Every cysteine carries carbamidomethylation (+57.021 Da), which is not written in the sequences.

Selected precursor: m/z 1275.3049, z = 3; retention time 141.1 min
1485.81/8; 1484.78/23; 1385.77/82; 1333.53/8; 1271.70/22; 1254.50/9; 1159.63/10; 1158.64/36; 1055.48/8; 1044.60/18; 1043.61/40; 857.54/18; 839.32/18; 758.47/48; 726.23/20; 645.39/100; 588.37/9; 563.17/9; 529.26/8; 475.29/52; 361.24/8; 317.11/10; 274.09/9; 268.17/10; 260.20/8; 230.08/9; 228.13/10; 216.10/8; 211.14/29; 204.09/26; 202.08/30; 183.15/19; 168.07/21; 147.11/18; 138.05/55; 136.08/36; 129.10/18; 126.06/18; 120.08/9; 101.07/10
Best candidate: NSDMDYIQTDAIINYGNSGGPLVNLDGEVIGINTLK
Probability correct: 0.90
Alternatives: none in contention
PTMs: none | Elemental formula: C165H263N43O59S | Calculated monoisotopic mass: 3822.8622 Da | Share of listed intensity explained: 77% | Bonds covered: 18 of 35 | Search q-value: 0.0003 | Precursor neutral mass: 3822.893 Da | Residues whose order the peaks leave open: N1-S2, M4-D5, Q8-A11, I12-V23, G27-E28
Fragment ions:
101.07	Q immonium
129.10	y(1)-H2O
136.08	Y immonium
147.11	y(1)
183.15	internal PL-CO
202.08	b(2)
211.14	internal PL
216.10	internal NT
228.13	internal IN
260.20	y(2)
268.17	internal GPL
317.11	b(3)
361.24	y(3)
475.29	y(4)
563.17	b(5)
588.37	y(5)
645.39	y(6)
726.23	b(6)
758.47	y(7)
839.32	b(7)
857.54	y(8)
1043.61	y(10)
1158.64	y(11)
1254.50	b(11)
1271.70	y(12)
1385.77	y(13)
1484.78	y(29)-NH3++

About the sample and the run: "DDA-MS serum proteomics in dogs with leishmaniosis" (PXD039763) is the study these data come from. Species of origin: Canis lupus familiaris. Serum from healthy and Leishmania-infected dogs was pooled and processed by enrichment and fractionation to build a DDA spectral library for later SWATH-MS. Pooled serum digested with trypsin, optionally ProteoMiner-enriched or SCX-fractionated (100, 200, 400 mM NH4HCO3); iRT peptides added; nanoLC 120 min gradient, Q Exactive Plus DDA Top10. Experimental condition: material: serum; extract: SCX elution 100 mM NH4HCO3. enzyme=trypsin.